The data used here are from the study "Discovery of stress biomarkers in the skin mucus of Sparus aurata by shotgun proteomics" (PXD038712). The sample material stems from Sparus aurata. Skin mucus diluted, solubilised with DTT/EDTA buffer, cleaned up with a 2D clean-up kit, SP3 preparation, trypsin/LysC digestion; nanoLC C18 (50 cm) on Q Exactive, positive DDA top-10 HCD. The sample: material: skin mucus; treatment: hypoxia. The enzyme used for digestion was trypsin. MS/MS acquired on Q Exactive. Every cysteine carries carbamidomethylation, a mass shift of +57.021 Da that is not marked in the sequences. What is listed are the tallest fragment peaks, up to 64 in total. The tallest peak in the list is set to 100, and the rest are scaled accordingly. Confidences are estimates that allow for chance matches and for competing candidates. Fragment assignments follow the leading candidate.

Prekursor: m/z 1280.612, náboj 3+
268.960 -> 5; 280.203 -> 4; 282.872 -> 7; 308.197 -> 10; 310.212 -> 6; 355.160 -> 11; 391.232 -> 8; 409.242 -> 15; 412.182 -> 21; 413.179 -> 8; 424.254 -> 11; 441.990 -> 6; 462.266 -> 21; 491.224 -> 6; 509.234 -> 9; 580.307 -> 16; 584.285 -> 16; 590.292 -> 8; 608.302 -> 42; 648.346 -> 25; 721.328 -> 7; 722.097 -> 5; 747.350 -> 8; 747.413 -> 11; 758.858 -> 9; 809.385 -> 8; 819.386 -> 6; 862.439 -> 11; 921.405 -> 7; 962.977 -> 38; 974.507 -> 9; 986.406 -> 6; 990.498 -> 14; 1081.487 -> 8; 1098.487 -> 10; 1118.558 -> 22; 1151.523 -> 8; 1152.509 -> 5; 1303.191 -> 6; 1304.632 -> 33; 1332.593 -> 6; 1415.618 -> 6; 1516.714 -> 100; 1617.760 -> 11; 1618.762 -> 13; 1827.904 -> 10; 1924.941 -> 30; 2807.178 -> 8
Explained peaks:
308.197	internal-PPL
310.212	internal-PVI
355.160	b4+
409.242	internal-PPLT
412.182	b5+
424.254	internal-PVIN
462.266	y4+
491.224	b6-H2O+
509.234	b6+
580.307	a7+
584.285	internal-PVINC
590.292	b7-H2O+
608.302	b7+
648.346	y5+
721.328	b8-H2O+
747.413	y6+
758.858	y13++
809.385	y14++
862.439	y7+
962.977	y17++
990.498	y8+
1098.487	b12+
1118.558	y10+
1304.632	y11+
1332.593	b14+
1516.714	y13+
1617.760	y14+
1618.762	y14+ iso1
1827.904	y16+
1924.941	y17+
Sequence: SN(-nh3)GLGPVMSGNTAYPVINCPPLTPDWGAQDVWSSLR
Conf.: 0.35
Other contenders: something else, probability 0.65